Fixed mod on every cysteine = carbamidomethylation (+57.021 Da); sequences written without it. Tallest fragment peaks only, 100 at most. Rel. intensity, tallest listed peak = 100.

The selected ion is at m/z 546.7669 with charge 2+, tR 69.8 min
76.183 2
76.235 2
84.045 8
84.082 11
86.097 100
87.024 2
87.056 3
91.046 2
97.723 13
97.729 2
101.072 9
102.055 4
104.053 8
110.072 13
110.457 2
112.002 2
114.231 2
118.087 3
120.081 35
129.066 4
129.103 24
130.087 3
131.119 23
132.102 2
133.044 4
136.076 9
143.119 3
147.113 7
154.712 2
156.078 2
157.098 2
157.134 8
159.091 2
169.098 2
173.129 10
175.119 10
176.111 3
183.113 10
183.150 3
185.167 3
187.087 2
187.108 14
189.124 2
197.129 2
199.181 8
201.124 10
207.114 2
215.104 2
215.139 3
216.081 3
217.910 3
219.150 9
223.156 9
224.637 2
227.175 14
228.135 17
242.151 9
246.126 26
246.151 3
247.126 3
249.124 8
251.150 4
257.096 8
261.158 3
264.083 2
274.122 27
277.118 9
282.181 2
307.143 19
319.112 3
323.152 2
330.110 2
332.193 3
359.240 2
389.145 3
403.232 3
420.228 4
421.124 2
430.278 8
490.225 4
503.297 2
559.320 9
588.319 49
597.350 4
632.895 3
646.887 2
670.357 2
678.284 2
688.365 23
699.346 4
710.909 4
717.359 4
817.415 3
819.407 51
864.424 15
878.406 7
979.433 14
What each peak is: 175.119: y1; 359.240: y3; 430.278: y4; 559.320: y5; 688.365: y6; 819.407: y7; 979.433: y8; 490.225: y8^2; 274.122: b2; 670.357: y6-H2O; 246.126: a2; 421.124: int(CME); 84.045: immonium E-H2O; 86.097: immonium L/I; 102.055: immonium E; 104.053: immonium M; 133.044: immonium C(cam)
What it could be:
1) ICMEEALAR | 0.99
Mods: only the fixed ones; Chemical formula: C44H77N13O15S2; Bonds covered: 7 of 8; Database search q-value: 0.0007; Protein match: VWFC domain-containing protein (NEMVEDRAFT_v1g203613, A7RXH8); Precursor neutral mass: 1091.519 Da; Order taken from the database: L7-A8

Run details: organism=Nematostella vectensis. Experimental condition: material: whole polyps (3 females pooled); strain: North Carolina population; treatment: control (20 °C, normal conditions). The sample was digested using trypsin. Spectra were acquired by HCD fragmentation; the instrument was Q Exactive.